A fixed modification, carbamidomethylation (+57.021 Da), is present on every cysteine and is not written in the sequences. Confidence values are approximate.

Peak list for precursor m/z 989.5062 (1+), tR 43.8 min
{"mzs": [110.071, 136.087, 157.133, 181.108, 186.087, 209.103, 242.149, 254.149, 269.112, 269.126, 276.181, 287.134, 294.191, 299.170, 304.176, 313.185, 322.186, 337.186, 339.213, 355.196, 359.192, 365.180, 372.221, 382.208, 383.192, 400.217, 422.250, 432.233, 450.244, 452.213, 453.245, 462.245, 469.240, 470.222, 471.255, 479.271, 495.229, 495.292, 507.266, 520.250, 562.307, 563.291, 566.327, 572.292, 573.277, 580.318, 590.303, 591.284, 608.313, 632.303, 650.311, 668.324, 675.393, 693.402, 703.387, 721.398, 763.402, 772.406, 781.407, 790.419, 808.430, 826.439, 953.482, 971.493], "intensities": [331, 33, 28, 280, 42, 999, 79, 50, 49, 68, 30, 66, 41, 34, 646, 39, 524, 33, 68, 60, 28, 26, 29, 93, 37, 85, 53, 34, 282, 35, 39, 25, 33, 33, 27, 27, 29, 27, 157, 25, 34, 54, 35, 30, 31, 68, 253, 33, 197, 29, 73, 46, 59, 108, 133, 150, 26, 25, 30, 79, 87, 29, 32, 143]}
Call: HAIQGTLSY
Probability: 0.99
Mods: none | Calculated mass: 988.4978 Da | Error: +1.1 ppm | Share of listed intensity explained: 72% | Measured neutral mass: 988.499 Da | Residues the ladder does not order: H1-A2
Peak annotations: 110.07 [H immonium]; 181.11 [a2+]; 186.09 [internal QG]; 209.10 [b2+]; 242.15 [internal IQ]; 269.11 [y2+]; 269.13 [internal QGT-H2O]; 287.13 [internal QGT]; 294.19 [a3+]; 299.17 [internal IQG]; 313.19 [internal AIQ]; 322.19 [b3+]; 359.19 [internal GTLS]; 400.22 [internal IQGT]; 422.25 [a4+]; 432.23 [b4-H2O+]; 450.24 [b4+]; 479.27 [a5+]; 507.27 [b5+]; 580.32 [a6+]; 590.30 [b6-H2O+]; 591.28 [b6-NH3+]; 608.31 [b6+]; 650.31 [y6-H2O+]; 668.32 [y6+]; 693.40 [a7+]; 703.39 [b7-H2O+]; 721.40 [b7+]; 763.40 [y7-H2O+]; 781.41 [y7+]; 790.42 [b8-H2O+]; 808.43 [b8+]; 971.49 [precursor-H2O+]

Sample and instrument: The sample: organism: Homo sapiens infected with Mycobacterium bovis BCG; strain: THP-1; material: macrophage-like cells (PMA-differentiated); treatment: infection with BCG-GFP; extract: HLA class I-bound peptides (W6/32 immunoprecipitation); fraction: pooled even HPLC fractions. Undigested sample; no protease applied. Recorded on Orbitrap Fusion Lumos.